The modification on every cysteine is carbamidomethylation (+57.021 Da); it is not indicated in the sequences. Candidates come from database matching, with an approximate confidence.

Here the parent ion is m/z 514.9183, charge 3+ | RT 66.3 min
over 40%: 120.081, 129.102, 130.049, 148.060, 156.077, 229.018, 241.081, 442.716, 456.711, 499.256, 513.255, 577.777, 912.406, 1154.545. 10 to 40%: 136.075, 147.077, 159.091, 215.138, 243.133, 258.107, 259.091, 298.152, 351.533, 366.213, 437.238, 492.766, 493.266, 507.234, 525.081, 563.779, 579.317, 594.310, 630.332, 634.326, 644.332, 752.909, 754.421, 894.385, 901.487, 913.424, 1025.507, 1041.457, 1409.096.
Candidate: KDRYDSFIELQE (prob. 0.90)
Modified residues: none
Theoretical neutral mass: 1541.7362 Da
Intensity explained: 49%
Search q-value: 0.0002
From protein: Phenylalanine--tRNA ligase beta subunit (FARSB, Q9NSD9)
Protein positions: 133-144
Measured neutral mass: 1541.733 Da
Interpreted peaks:
148.060,y1 +E
912.406,b7
456.711,b7²⁺
1025.507,b8 +I
513.255,b8²⁺
1154.545,b9 +E
577.777,b9²⁺
634.326,b10²⁺ +L
130.049,y1-H2O
258.107,y2-H2O
259.091,y2-NH3
215.138,internal-IE-CO
243.133,internal-IE
120.081,imm(F)
136.075,imm(Y)

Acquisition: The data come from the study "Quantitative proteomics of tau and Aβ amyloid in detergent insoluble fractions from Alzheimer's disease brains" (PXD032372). Biological source: Homo sapiens. Sarkosyl-insoluble pellets from frontal cortex of Alzheimer's disease brains were analysed by quantitative proteomics to measure amyloid-beta and tau peptides and their modifications. All runs are from AD brains; there is no control group. Sample details: material: frontal cortex; clinical group: Alzheimer's disease. Protease: Lys-N. The instrument in this experiment was Orbitrap Eclipse; ions were fragmented by HCD.